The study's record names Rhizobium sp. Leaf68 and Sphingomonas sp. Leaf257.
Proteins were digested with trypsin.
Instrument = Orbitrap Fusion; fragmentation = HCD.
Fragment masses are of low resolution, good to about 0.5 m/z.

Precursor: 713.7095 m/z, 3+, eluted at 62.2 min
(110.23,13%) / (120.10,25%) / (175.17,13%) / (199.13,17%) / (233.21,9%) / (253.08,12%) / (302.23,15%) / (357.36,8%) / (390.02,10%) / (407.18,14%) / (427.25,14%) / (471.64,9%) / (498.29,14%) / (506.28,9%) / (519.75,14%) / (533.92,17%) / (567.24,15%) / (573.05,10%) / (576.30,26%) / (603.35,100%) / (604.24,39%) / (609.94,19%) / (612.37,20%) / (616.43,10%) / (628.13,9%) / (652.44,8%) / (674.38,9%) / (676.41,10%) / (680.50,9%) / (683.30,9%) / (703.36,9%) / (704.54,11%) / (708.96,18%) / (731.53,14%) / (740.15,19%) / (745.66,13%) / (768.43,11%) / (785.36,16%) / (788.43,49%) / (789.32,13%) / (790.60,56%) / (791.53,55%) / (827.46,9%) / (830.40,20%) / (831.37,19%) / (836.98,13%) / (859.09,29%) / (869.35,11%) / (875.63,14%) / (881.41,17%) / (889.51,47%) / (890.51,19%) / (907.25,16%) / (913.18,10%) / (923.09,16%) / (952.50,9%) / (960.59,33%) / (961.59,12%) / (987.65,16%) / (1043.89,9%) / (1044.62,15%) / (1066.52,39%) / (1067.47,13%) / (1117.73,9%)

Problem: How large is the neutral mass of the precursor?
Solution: In daltons, 2138.107, from (m/z − 1.00728) × 3.

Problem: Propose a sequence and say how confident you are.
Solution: FLANHAGGIAGGIATGQPVTMR [very strong]

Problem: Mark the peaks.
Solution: 175.17: y1 | 407.18: y3 | 506.28: y4 | 603.35: y5 | 302.23: y5++ | 731.53: y6 | 788.43: y7 | 889.51: y8 | 960.59: y9 | 768.43: b8 | 881.41: b9 | 952.50: b10 | 1066.52: b12 | 533.92: b12++ | 676.41: b15++ | 233.21: a2 | 110.23: imm H | 120.10: imm F | 604.24: y5 13C | 789.32: y7 13C | 890.51: y8 13C | 961.59: y9 13C | 1067.47: b12 13C

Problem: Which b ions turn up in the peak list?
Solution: b8, b9, b10, b12 and b15.

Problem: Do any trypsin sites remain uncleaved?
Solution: No site was missed.

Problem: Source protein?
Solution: Chorismate synthase (aroC, A0A147JBL8, Sphingomonas sanguinis), residues 271 to 292.